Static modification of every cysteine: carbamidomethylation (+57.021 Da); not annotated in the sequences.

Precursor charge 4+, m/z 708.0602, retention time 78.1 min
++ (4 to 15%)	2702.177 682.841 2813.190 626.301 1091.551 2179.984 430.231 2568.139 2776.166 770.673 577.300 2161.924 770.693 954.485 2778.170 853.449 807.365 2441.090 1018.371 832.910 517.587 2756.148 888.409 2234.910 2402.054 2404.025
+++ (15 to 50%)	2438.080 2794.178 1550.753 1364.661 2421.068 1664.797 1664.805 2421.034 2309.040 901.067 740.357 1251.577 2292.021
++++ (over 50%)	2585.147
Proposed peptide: EDFEERDDENWLCHTLYFPGEK
Certainty: 99%
Error: +3.3 ppm
Precursor neutral mass: 2828.212 Da
Order not shown by the fragments: E1-D2, R6-E9, P19-K22
Fragment ions: 430.231 (y4) | 517.587 (y12(3+)) | 577.300 (y5) | 626.301 (y10(2+)) | 682.841 (y11(2+)) | 740.357 (y6) | 832.910 (y13(2+)) | 853.449 (y7) | 888.409 (y14-H2O(2+)) | 954.485 (y8) | 1018.371 (b8-H2O) | 1091.551 (y9) | 1251.577 (y10) | 1364.661 (y11) | 1550.753 (y12) | 1664.797 (y13) | 2179.984 (y17) | 2234.910 (b17-H2O) | 2292.021 (y18-NH3) | 2309.040 (y18) | 2421.034 (y19-NH3) | 2438.080 (y19) | 2568.139 (y20-NH3) | 2585.147 (y20)

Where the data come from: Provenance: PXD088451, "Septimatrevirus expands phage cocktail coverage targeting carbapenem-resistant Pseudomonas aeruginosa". Enzyme used for proteolysis: trypsin. The mass spectrometer used for acquisition was timsTOF HT.